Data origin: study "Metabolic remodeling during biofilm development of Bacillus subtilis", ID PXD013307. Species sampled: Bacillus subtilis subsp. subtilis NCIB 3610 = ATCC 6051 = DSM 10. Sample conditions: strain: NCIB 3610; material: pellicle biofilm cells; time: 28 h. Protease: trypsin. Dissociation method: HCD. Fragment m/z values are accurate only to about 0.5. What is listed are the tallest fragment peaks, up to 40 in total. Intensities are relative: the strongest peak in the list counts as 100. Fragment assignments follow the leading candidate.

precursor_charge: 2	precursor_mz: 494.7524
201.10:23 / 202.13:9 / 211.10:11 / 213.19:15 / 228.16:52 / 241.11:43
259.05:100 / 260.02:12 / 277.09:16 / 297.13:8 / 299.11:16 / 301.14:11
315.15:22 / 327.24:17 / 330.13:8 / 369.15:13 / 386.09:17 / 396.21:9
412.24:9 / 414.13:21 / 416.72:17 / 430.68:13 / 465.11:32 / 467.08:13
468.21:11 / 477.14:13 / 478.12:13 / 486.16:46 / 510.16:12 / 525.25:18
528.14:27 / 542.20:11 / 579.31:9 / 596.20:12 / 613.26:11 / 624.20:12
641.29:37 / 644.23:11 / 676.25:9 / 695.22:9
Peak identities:
211.10 → b2-NH3
228.16 → b2
277.09 → y2
299.11 → a3
327.24 → b3
330.13 → y3-H2O
396.21 → b4-H2O
414.13 → b4
510.16 → b5-H2O
528.14 → b5
641.29 → b6
Plausible peptides:
1. VQVSNLAEE (99%)
Mods: none
Monoisotopic mass: 987.4873 Da
Explained intensity: 29%
Backbone bonds with an ion: 6 of 8
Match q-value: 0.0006
Protein match: Uncharacterized protein (zpbU, S5DQ55)
Residues: 103-111
Organism: Bacillus subtilis
Precursor neutral mass: 987.490 Da
Residues the ladder does not order: V1-Q2